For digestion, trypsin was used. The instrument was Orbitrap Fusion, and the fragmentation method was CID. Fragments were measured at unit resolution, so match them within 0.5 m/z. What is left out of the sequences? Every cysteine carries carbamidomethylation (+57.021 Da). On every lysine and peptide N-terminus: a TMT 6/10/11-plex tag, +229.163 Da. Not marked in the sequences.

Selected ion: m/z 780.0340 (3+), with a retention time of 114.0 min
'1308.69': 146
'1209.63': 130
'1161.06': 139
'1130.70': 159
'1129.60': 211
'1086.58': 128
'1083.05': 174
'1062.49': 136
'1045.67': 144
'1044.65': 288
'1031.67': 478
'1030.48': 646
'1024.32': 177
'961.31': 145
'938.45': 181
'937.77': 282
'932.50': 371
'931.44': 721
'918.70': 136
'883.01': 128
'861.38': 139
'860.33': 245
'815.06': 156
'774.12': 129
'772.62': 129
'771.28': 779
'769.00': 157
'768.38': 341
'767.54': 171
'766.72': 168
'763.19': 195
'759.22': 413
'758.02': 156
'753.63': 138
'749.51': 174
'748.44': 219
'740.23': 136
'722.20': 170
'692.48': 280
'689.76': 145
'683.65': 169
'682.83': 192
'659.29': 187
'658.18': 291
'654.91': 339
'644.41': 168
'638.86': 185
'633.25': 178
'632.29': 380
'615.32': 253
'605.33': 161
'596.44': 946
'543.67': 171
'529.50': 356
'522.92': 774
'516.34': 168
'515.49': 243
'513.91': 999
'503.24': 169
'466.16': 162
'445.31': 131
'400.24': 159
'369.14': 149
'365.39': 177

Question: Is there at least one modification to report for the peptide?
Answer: No, nothing to report.

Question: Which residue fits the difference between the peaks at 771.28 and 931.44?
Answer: They sit 160.16 apart, and that matches cysteine (C) with carbamidomethylation (residue mass 160.03).

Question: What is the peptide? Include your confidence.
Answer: SADEPMTTFVVCLECGHR - confident, 99%

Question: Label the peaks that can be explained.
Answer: 369.14 [y3] | 466.16 [y7 2+] | 503.24 [b3] | 529.50 [y4] | 596.44 [b9-H2O 2+] | 605.33 [b9 2+] | 632.29 [b4] | 633.25 [b4 iso1] | 638.86 [y10 2+] | 654.91 [b10 2+] | 658.18 [y5] | 689.76 [y11 2+] | 740.23 [y12 2+] | 771.28 [y6] | 774.12 [parent-H2O 3+] | 860.33 [b6] | 861.38 [b6 iso1] | 918.70 [y15 2+] | 931.44 [y7] | 932.50 [y7 iso1] | 961.31 [b7] | 1030.48 [y8] | 1031.67 [y8 iso1] | 1062.49 [b8] | 1129.60 [y9] | 1130.70 [y9 iso1] | 1209.63 [b9] | 1308.69 [b10]